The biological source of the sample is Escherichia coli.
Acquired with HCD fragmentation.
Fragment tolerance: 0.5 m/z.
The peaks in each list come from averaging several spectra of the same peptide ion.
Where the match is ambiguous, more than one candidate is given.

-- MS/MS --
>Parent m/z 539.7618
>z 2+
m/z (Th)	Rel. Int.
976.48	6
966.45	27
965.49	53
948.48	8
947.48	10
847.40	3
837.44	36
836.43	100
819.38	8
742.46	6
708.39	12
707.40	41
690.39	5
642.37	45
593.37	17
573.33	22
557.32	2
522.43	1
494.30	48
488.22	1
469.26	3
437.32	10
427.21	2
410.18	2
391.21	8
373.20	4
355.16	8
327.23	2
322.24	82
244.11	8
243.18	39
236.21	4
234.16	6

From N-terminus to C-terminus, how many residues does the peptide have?
Its length is 9 residues.

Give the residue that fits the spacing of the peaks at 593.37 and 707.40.
With a residue mass of 114.04, asparagine (N) matches the gap of 114.03.

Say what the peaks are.
y2 +FR (322.24), y3 +D (437.32), y4 +G (494.30), y5 +V (593.37), y6 +N (707.40), y7 +E (836.43), y8 +E (965.49), b2 +IE (243.18), b6 (642.37), y6-NH3 (690.39), y7-NH3 (819.38), y8-H2O (947.48), b3-NH3 (355.16), b4-NH3 (469.26), a5 (557.32), y6 isotope (708.39), y7 isotope (837.44), y8 isotope (966.45)

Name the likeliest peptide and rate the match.
IEENVGDFR
Confidence: 0.99

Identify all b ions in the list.
b2 and b6.

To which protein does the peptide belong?
Prophage bactoprenol glucosyl transferase homolog (yfdH, P77293), residues 149 to 157.

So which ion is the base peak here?
For m/z 836.43, the assignment is y7: the last 7 residues (ENVGDFR), charge 1+.

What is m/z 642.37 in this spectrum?
mz=642.37; ion=b6; description=the first 6 residues (IEENVG), charge 1+